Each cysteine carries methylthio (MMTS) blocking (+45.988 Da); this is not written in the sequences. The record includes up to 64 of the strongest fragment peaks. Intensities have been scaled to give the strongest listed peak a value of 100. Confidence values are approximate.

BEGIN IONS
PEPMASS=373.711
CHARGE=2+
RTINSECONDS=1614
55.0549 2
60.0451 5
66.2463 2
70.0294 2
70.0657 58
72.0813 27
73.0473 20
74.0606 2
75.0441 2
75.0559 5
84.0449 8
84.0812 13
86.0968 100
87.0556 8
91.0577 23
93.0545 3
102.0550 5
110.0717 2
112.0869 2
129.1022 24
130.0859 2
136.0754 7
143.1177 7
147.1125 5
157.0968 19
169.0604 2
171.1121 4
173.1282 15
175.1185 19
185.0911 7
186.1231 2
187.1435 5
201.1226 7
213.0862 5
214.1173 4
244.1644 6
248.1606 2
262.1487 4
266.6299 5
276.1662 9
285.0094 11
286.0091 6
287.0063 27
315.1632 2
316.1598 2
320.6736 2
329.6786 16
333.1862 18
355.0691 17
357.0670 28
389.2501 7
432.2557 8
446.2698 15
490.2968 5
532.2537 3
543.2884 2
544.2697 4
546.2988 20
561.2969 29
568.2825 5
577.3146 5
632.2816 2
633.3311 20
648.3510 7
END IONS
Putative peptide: LSNVASR (0.99)
Chemical formula: C30H55N11O11 | Monoisotopic mass: 745.4083 Da | Bond coverage: 6 of 6 | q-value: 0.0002 | Species: Saccharomyces cerevisiae | Stretches of unproven order: none
Labelled peaks:
ion	m/z
immonium S	60.0451
immonium V	72.0813
immonium L/I	86.0968
immonium N	87.0556
immonium R-NH3	112.0869
a2	173.1282
y1	175.1185
b2	201.1226
y2	262.1487
b3	315.1632
y3-NH3	316.1598
y3	333.1862
y4	432.2557
y5	546.2988
y6	633.3311

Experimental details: organism=Saccharomyces cerevisiae. Digest: trypsin. Source instrument: Q Exactive.